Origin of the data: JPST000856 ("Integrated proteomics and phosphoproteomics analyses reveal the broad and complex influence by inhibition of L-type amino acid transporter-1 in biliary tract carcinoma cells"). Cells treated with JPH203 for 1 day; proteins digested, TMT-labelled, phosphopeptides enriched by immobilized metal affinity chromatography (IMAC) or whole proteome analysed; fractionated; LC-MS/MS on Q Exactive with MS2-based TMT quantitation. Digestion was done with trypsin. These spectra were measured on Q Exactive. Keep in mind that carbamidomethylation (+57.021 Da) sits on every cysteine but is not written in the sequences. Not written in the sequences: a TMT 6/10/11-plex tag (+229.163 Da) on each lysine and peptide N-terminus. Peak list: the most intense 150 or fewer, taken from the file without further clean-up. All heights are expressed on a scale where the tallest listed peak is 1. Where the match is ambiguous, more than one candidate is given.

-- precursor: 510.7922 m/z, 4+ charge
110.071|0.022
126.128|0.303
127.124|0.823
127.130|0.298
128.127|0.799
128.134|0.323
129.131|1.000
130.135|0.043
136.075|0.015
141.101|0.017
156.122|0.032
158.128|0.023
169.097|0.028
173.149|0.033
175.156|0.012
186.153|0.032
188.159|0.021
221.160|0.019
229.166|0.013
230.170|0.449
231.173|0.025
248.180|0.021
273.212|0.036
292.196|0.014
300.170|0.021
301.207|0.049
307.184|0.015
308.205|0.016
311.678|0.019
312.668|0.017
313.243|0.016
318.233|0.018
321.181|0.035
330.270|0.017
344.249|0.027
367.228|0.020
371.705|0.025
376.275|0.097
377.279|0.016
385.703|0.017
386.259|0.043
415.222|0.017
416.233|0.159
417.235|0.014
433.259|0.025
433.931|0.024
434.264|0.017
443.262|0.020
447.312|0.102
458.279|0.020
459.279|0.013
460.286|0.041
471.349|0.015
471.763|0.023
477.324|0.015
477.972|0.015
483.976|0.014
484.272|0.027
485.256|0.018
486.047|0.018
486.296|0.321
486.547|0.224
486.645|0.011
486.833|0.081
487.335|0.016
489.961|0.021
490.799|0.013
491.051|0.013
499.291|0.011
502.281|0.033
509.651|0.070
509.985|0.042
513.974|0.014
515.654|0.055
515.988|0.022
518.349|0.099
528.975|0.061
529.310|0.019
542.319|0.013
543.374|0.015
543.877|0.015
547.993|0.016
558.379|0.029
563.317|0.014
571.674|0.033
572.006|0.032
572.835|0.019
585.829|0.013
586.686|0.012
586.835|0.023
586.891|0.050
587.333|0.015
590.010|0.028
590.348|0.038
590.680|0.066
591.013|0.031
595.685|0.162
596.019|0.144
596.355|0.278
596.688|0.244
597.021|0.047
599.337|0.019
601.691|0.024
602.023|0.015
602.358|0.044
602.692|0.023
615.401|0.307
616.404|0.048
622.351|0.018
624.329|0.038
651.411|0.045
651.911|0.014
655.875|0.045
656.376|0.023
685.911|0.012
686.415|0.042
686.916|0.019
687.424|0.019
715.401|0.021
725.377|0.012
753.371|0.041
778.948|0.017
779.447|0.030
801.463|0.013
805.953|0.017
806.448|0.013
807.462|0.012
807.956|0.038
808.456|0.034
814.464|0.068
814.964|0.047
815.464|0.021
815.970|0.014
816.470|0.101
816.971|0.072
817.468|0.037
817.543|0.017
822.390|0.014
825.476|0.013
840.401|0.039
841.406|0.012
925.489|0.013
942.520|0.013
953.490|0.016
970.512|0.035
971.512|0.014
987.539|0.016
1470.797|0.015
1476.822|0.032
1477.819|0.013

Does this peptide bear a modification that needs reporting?
Yes, modified as follows: phosphorylation on S3.

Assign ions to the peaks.
mz,ion
376.28,y(1)
447.31,y(2)
518.35,y(3)
615.40,y(4)
308.21,y(4)^2+
486.83,y(5)^2+
543.37,y(6)^2+
586.89,y(7)^2+
651.41,y(8)^2+
486.65,y(9)^3+
301.21,b(1)
416.23,b(2)
485.26,b(3)-98
321.18,b(4)-98^2+
385.70,b(5)-98^2+
970.51,b(7)-98
273.21,a(1)
486.30,precursor-98^4+
558.38,SLK internal
687.42,ESLK internal
230.17,cleaved tag
126.13,tag reporter
127.12,tag reporter
127.13,tag reporter
128.13,tag reporter
128.13,tag reporter
129.13,tag reporter
130.14,tag reporter
231.17,cleaved tag 13C
377.28,y(1) 13C
417.24,b(2) 13C
486.55,precursor-98^4+ 13C
487.34,y(5)^2+ 13C
543.88,y(6)^2+ 13C
616.40,y(4) 13C
651.91,y(8)^2+ 13C
971.51,b(7)-98 13C

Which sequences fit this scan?
ADS[Phospho]RESLKPAAK (prob. 99%)

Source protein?
Microtubule-associated protein 1B (MAP1B, P46821), residues 539 to 550.

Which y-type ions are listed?
y1, y2, y3, y4, y5, y6, y7, y8 and y9.

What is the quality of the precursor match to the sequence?
The theoretical value, m/z 510.7919, yields a relative error of +0.6 ppm.